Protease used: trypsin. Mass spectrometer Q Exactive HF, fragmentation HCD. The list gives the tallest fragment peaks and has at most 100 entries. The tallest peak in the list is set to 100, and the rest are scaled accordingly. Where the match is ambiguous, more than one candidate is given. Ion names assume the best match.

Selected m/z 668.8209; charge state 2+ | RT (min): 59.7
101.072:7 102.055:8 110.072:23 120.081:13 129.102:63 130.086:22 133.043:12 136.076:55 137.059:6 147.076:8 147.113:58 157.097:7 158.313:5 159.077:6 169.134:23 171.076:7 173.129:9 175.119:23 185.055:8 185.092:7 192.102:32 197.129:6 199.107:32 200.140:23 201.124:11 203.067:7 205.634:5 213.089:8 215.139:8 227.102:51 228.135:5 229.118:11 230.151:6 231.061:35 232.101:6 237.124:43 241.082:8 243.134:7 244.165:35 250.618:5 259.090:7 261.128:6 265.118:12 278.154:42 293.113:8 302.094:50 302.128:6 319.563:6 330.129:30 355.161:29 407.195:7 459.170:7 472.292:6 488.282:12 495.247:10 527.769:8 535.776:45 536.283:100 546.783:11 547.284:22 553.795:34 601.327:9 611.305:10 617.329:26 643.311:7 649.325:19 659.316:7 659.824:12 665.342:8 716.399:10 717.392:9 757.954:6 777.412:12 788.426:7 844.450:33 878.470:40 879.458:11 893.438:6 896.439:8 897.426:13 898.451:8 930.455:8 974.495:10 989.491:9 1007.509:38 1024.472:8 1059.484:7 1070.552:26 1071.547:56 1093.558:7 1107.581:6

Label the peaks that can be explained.
147.113 → y1
278.154 → y2
407.195 → y3
649.325 → y5
777.412 → y6
878.470 → y7
1007.509 → y8
553.795 → y9^2
611.305 → y10^2
231.061 → b2
330.129 → b3
459.170 → b4
930.455 → b8
1059.484 → b9
129.102 → y1-H2O
130.086 → y1-NH3
261.128 → y2-NH3
989.491 → y8-H2O
495.247 → y8-H2O^2
203.067 → a2
659.824 → precursor-H2O^2
102.055 → immonium E

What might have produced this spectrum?
DDVETKIEEMK - secure
Probably co-isolated: YTPEQVEALER (2+), giving y1 175.119, b2 265.118, y4 488.282, y5 617.329, y6 716.399, y7 844.450, y9 1070.552